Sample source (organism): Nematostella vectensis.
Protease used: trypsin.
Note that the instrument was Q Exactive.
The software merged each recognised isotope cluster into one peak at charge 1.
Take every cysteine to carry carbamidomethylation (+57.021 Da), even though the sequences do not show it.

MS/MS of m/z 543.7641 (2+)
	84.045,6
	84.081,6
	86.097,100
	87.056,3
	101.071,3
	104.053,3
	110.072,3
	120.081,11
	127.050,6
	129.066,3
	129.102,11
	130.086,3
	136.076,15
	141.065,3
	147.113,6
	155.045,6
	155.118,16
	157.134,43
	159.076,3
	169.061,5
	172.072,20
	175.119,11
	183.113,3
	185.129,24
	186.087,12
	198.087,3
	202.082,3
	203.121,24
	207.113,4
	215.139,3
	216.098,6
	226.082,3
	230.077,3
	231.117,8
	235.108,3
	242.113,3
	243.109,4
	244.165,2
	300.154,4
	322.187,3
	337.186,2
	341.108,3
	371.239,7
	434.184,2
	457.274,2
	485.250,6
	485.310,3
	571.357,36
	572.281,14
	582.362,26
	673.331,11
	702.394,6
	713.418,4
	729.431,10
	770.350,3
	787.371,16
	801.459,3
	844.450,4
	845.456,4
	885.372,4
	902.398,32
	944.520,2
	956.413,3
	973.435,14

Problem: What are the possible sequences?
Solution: LADNTSYFR (0.99)

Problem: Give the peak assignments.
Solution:
86.10 imm L/I
157.13 a2
902.40 y7
185.13 b2
787.37 y6
136.08 imm Y
973.44 y8
572.28 y4
120.08 imm F
175.12 y1
673.33 y5
216.10 NT internal
485.25 y3
300.15 b3
885.37 y7-NH3
198.09 NT-H2O internal
322.19 y2
202.08 DN-CO internal
230.08 DN internal
770.35 y6-NH3
956.41 y8-NH3
87.06 imm N

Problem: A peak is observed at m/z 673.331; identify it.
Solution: mz=673.331; ion=y5; description=the last 5 residues (TSYFR), charge 1+